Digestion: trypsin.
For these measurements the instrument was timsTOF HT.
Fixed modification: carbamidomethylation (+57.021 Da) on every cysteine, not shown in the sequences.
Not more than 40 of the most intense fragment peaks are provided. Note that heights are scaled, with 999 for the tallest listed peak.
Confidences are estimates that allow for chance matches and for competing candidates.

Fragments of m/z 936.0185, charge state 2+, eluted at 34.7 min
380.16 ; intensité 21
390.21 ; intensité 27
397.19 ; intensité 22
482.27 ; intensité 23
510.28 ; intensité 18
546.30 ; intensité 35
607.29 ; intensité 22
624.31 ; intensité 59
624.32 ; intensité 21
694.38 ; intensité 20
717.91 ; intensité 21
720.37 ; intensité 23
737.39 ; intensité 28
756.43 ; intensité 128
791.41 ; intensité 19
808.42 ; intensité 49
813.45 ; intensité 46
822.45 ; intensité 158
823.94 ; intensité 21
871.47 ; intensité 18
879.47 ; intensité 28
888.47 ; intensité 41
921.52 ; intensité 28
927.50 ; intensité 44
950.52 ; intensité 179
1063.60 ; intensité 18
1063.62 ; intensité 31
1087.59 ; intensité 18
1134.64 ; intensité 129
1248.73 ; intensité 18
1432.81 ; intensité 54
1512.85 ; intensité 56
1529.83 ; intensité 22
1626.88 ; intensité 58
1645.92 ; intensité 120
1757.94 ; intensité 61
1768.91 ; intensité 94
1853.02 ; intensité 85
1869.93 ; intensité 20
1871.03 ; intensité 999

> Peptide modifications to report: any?
No, there is none to report.

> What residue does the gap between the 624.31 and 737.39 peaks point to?
Spacing 113.08 -> leucine or isoleucine (L/I), residue mass 113.08.

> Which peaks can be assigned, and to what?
{"y4": 390.21, "y6 +GV": 546.30, "y8 +PL": 756.43, "y10 +GH": 950.52, "y11 +I": 1063.60, "y12 +A": 1134.64, "y16": 1432.81, "y18++ +PN": 822.45, "y19 +N": 1757.94, "y19++": 879.47, "b7": 624.31, "b8 +I": 737.39, "b9 +A": 808.42, "b10 +I": 921.52, "b18++": 813.45, "y17-NH3": 1529.83, "y18-NH3": 1626.88, "b7-NH3": 607.29, "b8-NH3": 720.37, "b9-NH3": 791.41, "prec-NH3++": 927.50}

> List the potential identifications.
INPNGGAIAIGHPLGVSGAR - almost certain, 99%

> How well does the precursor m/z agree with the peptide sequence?
Using the theoretical m/z of 936.0159, one obtains an error of +2.7 ppm.

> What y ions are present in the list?
y4, y6, y8, y10, y11, y12, y16, y18 and y19.